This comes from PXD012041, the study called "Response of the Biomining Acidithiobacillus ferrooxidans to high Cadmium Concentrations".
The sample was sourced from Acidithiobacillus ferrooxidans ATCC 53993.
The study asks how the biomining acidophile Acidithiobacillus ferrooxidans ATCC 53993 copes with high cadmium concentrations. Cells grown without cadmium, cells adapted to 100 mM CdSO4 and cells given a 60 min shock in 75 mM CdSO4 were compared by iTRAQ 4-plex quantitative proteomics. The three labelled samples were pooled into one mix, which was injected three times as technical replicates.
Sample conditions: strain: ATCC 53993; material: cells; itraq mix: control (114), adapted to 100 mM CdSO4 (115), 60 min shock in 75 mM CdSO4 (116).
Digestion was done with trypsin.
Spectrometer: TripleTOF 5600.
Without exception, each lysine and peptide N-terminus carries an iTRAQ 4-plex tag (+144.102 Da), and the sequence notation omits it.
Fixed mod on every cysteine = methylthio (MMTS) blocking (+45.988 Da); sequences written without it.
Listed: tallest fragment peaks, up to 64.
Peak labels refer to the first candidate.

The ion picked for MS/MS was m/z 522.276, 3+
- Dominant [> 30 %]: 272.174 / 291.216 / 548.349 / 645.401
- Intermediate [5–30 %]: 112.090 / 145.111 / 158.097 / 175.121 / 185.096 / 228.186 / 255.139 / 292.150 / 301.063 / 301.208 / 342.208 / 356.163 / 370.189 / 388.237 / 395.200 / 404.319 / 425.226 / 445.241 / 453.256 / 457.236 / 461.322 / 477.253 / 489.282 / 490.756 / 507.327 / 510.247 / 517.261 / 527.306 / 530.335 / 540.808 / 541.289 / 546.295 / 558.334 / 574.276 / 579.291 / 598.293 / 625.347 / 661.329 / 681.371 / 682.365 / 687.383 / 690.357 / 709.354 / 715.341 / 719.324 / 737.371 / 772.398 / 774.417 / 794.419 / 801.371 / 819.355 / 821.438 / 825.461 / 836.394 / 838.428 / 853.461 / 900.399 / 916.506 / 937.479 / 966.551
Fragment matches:
* 548.35 = y4
* 645.40 = y5
* 291.22 = y1
* 292.15 = b1
* 461.32 = y3
* 145.11 = whole tag
* 517.26 = b3
* 530.34 = y4-H2O
* 574.28 = b4
* 453.26 = b3-CH4SO
* 801.37 = b7-H2O
Assignment: M[Oxidation]PQGSGTTPSGLK
Match confidence: near certain
Runners-up: none found
Modifications: oxidation on M1 | Bonds covered: 7 of 12 | Source protein: DUF4399 domain-containing protein (DN052_13225, A0A2W1K1D1) | Residues: 43-55 | Taxon: Acidithiobacillus ferrooxidans | Precursor neutral mass: 1563.806 Da | Residues whose order the peaks leave open: P2-Q3, S5-T8, G11-L12